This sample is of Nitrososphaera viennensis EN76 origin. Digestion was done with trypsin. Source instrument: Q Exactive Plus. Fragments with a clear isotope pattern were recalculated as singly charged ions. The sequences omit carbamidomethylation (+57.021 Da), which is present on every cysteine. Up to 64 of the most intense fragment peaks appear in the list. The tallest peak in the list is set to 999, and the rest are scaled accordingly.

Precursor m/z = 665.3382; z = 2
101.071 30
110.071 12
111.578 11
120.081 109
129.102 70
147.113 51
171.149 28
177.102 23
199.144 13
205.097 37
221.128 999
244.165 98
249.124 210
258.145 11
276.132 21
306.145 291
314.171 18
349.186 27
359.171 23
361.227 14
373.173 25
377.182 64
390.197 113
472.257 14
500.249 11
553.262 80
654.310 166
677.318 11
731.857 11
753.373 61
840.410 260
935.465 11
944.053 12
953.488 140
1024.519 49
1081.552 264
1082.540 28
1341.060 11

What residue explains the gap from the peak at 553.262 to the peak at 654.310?
The gap equals 101.048 and corresponds to threonine (T), which has a residue mass of 101.048.

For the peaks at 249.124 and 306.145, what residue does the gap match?
Spacing 57.021 -> glycine (G), residue mass 57.021.

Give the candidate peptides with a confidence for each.
TFGALSVTYNEK
Assignment confidence: confident

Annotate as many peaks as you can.
ion	m/z
y1	147.113
y3	390.197
y4	553.262
y5	654.310
y6	753.373
y7	840.410
y8	953.488
y10	1081.552
b2	249.124
b3	306.145
b4	377.182
y1-H2O	129.102
y2-H2O	258.145
y3-NH3	373.173
b4-H2O	359.171
b5-H2O	472.257
a2	221.128
a4	349.186
int(FG-CO)	177.102
int(FG)	205.097
int(FGA)	276.132
Imm-F	120.081